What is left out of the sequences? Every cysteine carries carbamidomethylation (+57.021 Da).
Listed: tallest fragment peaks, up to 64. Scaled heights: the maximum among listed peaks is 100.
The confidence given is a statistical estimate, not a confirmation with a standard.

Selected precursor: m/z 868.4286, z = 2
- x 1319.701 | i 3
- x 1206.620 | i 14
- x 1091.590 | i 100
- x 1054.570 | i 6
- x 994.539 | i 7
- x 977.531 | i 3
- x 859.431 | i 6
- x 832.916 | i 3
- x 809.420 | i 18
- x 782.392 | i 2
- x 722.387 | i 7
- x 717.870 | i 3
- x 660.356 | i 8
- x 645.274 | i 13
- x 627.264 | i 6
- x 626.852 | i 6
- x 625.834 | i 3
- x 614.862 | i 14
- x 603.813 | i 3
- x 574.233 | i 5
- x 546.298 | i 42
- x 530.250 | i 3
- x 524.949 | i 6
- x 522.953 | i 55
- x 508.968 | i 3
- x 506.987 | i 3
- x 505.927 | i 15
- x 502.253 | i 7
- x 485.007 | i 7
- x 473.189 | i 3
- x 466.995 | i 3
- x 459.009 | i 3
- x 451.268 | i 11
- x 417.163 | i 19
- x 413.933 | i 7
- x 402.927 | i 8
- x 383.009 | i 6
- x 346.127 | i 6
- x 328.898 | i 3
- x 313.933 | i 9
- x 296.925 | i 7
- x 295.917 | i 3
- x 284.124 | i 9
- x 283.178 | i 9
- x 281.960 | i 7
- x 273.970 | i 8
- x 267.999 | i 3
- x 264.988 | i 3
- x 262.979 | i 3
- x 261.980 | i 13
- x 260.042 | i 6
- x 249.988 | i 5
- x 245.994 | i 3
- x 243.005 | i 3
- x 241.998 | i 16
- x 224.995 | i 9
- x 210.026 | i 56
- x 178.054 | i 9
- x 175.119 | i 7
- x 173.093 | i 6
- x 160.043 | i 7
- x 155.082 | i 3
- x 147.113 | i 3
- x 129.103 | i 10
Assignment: ATEDLDPGKSGVDIYR (prob. 99%)
Chemical formula: C74H118N20O28 | Calculated monoisotopic mass: 1734.8424 Da | Mass error: +0.1 ppm | Bonds covered: 11 of 15
What each peak is:
- x 1319.701 | i 3 | ann y(12)
- x 1206.620 | i 14 | ann y(11)
- x 1091.590 | i 100 | ann y(10)
- x 1054.570 | i 6 | ann unknown
- x 994.539 | i 7 | ann y(9)
- x 977.531 | i 3 | ann unknown
- x 859.431 | i 6 | ann precursor-H2O++
- x 832.916 | i 3 | ann y(15)++
- x 809.420 | i 18 | ann y(7)
- x 782.392 | i 2 | ann y(14)++
- x 722.387 | i 7 | ann y(6)
- x 717.870 | i 3 | ann y(13)++
- x 660.356 | i 8 | ann y(12)++
- x 645.274 | i 13 | ann b(6)
- x 627.264 | i 6 | ann b(6)-H2O
- x 626.852 | i 6 | ann unknown
- x 625.834 | i 3 | ann unknown
- x 614.862 | i 14 | ann unknown
- x 603.813 | i 3 | ann y(11)++
- x 574.233 | i 5 | ann unknown
- x 546.298 | i 42 | ann y(10)++
- x 530.250 | i 3 | ann b(5)
- x 524.949 | i 6 | ann unknown
- x 522.953 | i 55 | ann unknown
- x 508.968 | i 3 | ann unknown
- x 506.987 | i 3 | ann unknown
- x 505.927 | i 15 | ann unknown
- x 502.253 | i 7 | ann a(5)
- x 485.007 | i 7 | ann unknown
- x 473.189 | i 3 | ann int(EDLD)
- x 466.995 | i 3 | ann unknown
- x 459.009 | i 3 | ann unknown
- x 451.268 | i 11 | ann y(3)
- x 417.163 | i 19 | ann b(4)
- x 413.933 | i 7 | ann unknown
- x 402.927 | i 8 | ann unknown
- x 383.009 | i 6 | ann unknown
- x 346.127 | i 6 | ann int(TED)
- x 328.898 | i 3 | ann unknown
- x 313.933 | i 9 | ann unknown
- x 296.925 | i 7 | ann unknown
- x 295.917 | i 3 | ann unknown
- x 284.124 | i 9 | ann b(3)-H2O
- x 283.178 | i 9 | ann int(PGK)
- x 281.960 | i 7 | ann unknown
- x 273.970 | i 8 | ann unknown
- x 267.999 | i 3 | ann unknown
- x 264.988 | i 3 | ann unknown
- x 262.979 | i 3 | ann unknown
- x 261.980 | i 13 | ann unknown
- x 260.042 | i 6 | ann unknown
- x 249.988 | i 5 | ann unknown
- x 245.994 | i 3 | ann unknown
- x 243.005 | i 3 | ann unknown
- x 241.998 | i 16 | ann unknown
- x 224.995 | i 9 | ann unknown
- x 210.026 | i 56 | ann unknown
- x 178.054 | i 9 | ann unknown
- x 175.119 | i 7 | ann y(1)
- x 173.093 | i 6 | ann b(2)
- x 160.043 | i 7 | ann unknown
- x 155.082 | i 3 | ann b(2)-H2O
- x 147.113 | i 3 | ann unknown
- x 129.103 | i 10 | ann unknown

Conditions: Peptides were produced with trypsin as the protease. Which instrument? Q Exactive.